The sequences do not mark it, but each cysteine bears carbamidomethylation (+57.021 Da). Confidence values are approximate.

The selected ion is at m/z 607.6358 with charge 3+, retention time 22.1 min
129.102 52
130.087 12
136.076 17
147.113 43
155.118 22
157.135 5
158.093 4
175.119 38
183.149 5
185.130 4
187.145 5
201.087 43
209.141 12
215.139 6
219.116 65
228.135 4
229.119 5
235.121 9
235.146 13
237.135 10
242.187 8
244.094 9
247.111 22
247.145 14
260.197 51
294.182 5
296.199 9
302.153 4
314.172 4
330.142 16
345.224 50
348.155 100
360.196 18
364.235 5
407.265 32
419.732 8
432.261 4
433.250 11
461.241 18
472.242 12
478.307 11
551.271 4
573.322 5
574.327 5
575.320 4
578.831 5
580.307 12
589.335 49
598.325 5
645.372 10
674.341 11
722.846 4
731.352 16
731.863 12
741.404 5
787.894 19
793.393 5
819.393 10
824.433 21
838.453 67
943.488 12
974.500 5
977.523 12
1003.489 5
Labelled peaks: y8 = 838.453, a2 = 219.116, y1 = 175.119, b2 = 247.111, y15^2 = 787.894, b3 = 360.196, y14^2 = 731.352, y11^2 = 580.307, y13^2 = 674.341, b3-64 = 296.199, y8^2 = 419.732, y7 = 741.404, y1-17 = 158.093, y14-17^2 = 722.846, y4 = 432.261
Proposed peptide: M(+15.99)VINMGPSHPATHGTVR - 0.99
Modified residues: oxidation on M1 | Mass error: +1.9 ppm | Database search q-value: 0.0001 | Protein's organism: Myxococcus xanthus | Precursor neutral mass: 1819.886 Da

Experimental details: The biological material was derived from Myxococcus xanthus DK 1622. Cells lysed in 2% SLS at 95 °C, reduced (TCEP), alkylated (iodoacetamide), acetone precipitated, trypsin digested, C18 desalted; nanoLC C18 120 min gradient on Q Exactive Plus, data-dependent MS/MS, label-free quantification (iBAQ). The proteins had been digested by trypsin.